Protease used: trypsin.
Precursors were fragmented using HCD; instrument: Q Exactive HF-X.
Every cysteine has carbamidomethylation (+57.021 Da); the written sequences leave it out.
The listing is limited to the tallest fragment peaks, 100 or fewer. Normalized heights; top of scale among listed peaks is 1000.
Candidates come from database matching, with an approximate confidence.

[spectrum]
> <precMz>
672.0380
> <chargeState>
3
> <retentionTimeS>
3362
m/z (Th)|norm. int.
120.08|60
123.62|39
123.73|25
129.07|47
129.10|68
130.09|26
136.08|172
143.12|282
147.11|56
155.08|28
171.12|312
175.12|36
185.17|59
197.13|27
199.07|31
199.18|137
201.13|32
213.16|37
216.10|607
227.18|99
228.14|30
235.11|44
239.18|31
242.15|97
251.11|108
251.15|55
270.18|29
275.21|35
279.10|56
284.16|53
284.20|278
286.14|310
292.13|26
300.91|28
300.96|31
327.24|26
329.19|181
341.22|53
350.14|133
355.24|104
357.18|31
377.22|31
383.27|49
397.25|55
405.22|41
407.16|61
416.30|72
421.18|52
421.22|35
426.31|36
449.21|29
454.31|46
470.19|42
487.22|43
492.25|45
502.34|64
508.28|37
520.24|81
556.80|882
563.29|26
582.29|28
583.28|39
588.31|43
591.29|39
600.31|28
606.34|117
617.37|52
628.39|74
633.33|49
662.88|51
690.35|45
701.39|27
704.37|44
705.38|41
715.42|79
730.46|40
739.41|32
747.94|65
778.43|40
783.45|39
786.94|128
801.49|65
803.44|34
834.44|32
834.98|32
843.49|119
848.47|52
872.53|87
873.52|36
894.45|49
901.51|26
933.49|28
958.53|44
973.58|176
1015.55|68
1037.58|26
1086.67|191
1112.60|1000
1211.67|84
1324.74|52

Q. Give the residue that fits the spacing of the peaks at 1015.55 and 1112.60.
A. gap=97.05; residue=proline (P); residue mass=97.05

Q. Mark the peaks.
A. y1 +R at 175.12; y3 +KL at 416.30; y5 +PD at 628.39; y6 +S at 715.42; y7 +W at 901.51; y8 +G at 958.53; y9 +G at 1015.55; y9^2+ at 508.28; y10 +P at 1112.60; y10^2+ at 556.80; y11 +V at 1211.67; y11^2+ at 606.34; y12 +L at 1324.74; y12^2+ at 662.88; y14^2+ +GI at 747.94; y15^2+ +A at 783.45; b2 +VA at 171.12; b3 +D at 286.14; b4 +Y at 449.21; b5 +A at 520.24; b7 +GI at 690.35; b8 +L at 803.44; a2 at 143.12; a5 at 492.25; internal AG at 129.07; internal PG at 155.08; internal LV-CO at 185.17; internal VP at 197.13; internal IL-CO at 199.18; internal LV at 213.16; internal IL at 227.18; internal YA at 235.11; internal AGI at 242.15; internal DY-CO at 251.11; internal DY at 279.10; internal GIL at 284.20; internal YAG at 292.13; internal ADY at 350.14; internal AGIL at 355.24; internal GILV at 383.27; internal YAGI at 405.22; internal DYAG at 407.16; internal ADYA at 421.18; Y immonium at 136.08

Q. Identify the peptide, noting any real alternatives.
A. {"VADYAGILVPGGWSPDKLR": "very strong"}
Further peaks fit a co-eluting peptide: GLVAAVEAADAMVK, charge 2, m/z 672.87; its peaks: y1 at 147.11; b3 at 270.18; b4 at 341.22; y5 at 563.29; y9 at 933.49